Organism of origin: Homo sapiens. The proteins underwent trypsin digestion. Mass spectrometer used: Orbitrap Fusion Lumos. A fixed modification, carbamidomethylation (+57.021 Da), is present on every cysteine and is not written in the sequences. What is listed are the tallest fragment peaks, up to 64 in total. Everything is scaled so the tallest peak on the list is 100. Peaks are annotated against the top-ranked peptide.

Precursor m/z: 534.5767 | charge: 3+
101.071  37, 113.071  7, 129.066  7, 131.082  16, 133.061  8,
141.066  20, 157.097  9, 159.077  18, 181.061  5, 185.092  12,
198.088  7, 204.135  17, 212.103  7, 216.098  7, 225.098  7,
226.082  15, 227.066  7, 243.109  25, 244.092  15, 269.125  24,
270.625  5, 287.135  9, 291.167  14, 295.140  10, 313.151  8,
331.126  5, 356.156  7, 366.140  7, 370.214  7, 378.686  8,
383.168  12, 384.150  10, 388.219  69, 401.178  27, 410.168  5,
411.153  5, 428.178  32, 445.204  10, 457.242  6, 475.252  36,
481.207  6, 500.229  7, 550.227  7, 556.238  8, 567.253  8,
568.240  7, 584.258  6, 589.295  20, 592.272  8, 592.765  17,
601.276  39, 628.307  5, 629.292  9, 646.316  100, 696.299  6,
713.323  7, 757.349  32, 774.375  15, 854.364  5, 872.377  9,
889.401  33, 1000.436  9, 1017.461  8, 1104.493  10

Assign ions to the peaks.
y7 (646.316); y4 (388.219); y12²⁺ (601.276); immonium Q (101.071); y5 (475.252); y9 (889.401); internal-PSQD (428.178); y8-NH3 (757.349); b4 (401.178); internal-QN (243.109); b3-H2O (269.125); y6 (589.295); b2-H2O (141.066); b2 (159.077); y12-NH3²⁺ (592.765); y2 (204.135); a2 (131.082); y8 (774.375); internal-QD (244.092); y3 (291.167); b4-H2O (383.168); internal-PS (185.092); y9²⁺ (445.204); internal-PSQ-H2O (295.140); y11 (1104.493); b4-NH3 (384.150); y9-NH3 (872.377); y10-NH3 (1000.436); y7-NH3 (629.292); b3 (287.135); internal-PS-CO (157.097); internal-PSQDQ (556.238); y12-H2O²⁺ (592.272); y10 (1017.461); internal-PSQ (313.151); y8-H2O²⁺ (378.686); b6-H2O (567.253); internal-NP (212.103); internal-SQ (216.098); internal-GNSP (356.156); b6-NH3 (568.240); y10-H2O²⁺ (500.229); b7 (713.323); internal-SQ-H2O (198.088); y5-H2O (457.242); b7-NH3 (696.299); b5-NH3 (481.207); y7-H2O (628.307); internal-SQD (331.126)

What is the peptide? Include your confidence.
GTQNPSQDQGNSPSGK
Confidence: very high